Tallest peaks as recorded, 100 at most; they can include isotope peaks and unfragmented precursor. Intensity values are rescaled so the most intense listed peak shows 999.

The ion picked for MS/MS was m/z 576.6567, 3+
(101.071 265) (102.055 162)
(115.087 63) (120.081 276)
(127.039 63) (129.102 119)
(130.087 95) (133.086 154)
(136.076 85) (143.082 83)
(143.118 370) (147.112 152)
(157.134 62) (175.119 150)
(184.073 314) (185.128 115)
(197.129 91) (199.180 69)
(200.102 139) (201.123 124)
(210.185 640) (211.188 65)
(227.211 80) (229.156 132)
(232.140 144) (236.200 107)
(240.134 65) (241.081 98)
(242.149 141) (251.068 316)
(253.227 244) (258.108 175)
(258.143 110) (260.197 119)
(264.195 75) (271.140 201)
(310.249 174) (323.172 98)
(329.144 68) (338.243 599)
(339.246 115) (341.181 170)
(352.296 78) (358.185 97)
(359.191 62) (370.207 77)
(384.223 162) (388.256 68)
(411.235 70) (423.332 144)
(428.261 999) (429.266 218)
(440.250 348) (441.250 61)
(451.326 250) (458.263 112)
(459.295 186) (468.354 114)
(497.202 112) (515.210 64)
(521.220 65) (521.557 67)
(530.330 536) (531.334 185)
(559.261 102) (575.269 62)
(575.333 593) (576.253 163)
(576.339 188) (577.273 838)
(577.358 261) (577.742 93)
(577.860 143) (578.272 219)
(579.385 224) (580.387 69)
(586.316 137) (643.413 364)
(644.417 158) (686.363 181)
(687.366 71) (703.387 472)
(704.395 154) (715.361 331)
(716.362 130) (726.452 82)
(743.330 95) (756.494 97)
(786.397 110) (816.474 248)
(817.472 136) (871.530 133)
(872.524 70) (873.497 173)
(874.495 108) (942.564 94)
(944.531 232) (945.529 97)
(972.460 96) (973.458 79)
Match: (+57.02)-ISTVQEAADLIAAQIK
How sure: strong, 85%
Modifications: carbamidomethylation on the N-terminus | Formula: C75H130N20O26 | Theoretical neutral mass: 1726.9465 Da | Cleavages seen: 13 of 15 | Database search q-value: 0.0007 | Protein's organism: Chlorella vulgaris | Precursor neutral mass: 1726.948 Da | Residues the ladder does not order: I1-S2, T3-V4
Explained peaks: 147.112: y1; 260.197: y2; 388.256: y3; 459.295: y4; 530.330: y5; 643.413: y6; 756.494: y7; 871.530: y8; 942.564: y9; 258.143: b2; 458.263: b4; 586.316: b5; 715.361: b6; 786.397: b7; 972.460: b9; 129.102: y1-H2O; 130.087: y1-NH3; 240.134: b2-H2O; 341.181: b3-H2O; 440.250: b4-H2O; 143.118: a1; 687.366: a6; 258.108: internal AAD; 271.140: internal AAQ; 329.144: internal QEA; 384.223: internal IAAQ; 101.071: imm(Q); 102.055: imm(E); 441.250: b4-H2O M+1; 531.334: y5 M+1; 644.417: y6 M+1; 716.362: b6 M+1; 973.458: b9 M+1

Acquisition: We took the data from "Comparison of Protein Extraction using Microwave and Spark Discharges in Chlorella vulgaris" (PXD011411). organism=Chlorella vulgaris. Sample conditions: material: whole cells; treatment: spark discharge; extract: pellet; time: directly processed. The peptides come from proteins digested with trypsin. Instrument = Q Exactive; fragmentation = HCD.